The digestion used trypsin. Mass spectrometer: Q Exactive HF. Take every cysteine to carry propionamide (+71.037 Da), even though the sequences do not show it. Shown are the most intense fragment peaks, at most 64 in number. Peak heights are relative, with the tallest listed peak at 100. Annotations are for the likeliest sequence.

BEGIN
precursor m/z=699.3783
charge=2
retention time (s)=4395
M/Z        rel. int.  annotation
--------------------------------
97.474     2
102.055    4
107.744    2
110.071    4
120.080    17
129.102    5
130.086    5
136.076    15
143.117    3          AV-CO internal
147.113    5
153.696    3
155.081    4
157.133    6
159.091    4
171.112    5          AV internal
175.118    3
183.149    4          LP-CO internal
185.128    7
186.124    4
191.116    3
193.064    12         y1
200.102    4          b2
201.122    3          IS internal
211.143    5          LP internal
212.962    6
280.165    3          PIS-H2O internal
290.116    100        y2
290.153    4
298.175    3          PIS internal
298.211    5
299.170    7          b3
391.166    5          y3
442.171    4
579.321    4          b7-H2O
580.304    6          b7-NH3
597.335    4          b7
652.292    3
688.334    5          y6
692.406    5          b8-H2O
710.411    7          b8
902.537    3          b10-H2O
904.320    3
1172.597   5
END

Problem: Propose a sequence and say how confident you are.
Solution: QAVLGAGLPISTPC [99%]

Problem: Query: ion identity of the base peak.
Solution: Peak m/z 290.116 -> y2: the last 2 residues (PC), charge 1+.

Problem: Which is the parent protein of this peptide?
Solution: Acetyl-CoA acetyltransferase, mitochondrial (ACAT1, Q29RZ0), residues 101 to 114.

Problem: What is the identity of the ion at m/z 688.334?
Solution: The m/z 688.334 peak is y6, meaning the last 6 residues (PISTPC), charge 1+.